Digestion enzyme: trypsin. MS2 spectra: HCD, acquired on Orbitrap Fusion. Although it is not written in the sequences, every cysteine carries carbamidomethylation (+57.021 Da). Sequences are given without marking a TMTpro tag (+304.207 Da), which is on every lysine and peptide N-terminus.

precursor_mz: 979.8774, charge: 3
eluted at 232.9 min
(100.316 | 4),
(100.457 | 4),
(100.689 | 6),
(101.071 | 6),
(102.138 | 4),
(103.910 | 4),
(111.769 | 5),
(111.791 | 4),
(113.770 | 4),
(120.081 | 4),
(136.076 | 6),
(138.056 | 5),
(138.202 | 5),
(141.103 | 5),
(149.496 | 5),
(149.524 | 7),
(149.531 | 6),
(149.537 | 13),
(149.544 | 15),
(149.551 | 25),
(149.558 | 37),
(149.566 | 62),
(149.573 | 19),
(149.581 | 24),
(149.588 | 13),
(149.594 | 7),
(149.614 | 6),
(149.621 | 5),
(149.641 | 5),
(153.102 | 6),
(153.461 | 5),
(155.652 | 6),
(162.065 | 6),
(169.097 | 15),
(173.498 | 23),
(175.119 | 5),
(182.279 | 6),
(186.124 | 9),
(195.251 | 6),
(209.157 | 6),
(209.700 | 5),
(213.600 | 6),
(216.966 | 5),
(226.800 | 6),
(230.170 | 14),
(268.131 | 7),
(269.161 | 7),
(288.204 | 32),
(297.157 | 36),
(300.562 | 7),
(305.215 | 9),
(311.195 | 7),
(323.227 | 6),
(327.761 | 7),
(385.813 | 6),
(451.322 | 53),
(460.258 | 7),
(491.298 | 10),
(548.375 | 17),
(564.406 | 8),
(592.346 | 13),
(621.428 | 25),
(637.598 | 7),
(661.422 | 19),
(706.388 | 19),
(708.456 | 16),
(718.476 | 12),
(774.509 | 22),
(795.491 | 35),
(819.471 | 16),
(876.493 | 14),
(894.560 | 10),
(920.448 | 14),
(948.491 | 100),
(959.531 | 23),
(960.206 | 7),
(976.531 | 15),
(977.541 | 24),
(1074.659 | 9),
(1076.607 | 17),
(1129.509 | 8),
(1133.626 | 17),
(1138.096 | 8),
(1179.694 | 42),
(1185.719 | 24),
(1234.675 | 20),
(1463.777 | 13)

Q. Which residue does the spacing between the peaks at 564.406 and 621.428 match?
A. Observed difference: 57.022. Matching residue: glycine (G). Residue mass: 57.021.

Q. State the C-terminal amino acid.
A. Lysine (K)

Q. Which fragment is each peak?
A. 451.322 is y1 +K; 564.406 is y2 +L; 621.428 is y3 +G; 708.456 is y4 +S; 795.491 is y5 +S; 894.560 is y6 +V; 1179.694 is y9 +PST; 491.298 is b1 +W; 592.346 is b2 +T; 706.388 is b3 +N; 819.471 is b4 +L; 876.493 is b5 +G; 977.541 is b6 +T; 1076.607 is b7 +V; 1133.626 is b8 +G; 1234.675 is b9 +T; 959.531 is b6-H2O; 297.157 is internal-PAQ; 101.071 is imm. Q; 305.215 is tag ion

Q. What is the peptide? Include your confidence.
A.
  WTNLGTVGTPMPAQPSTVSSGLK (probable)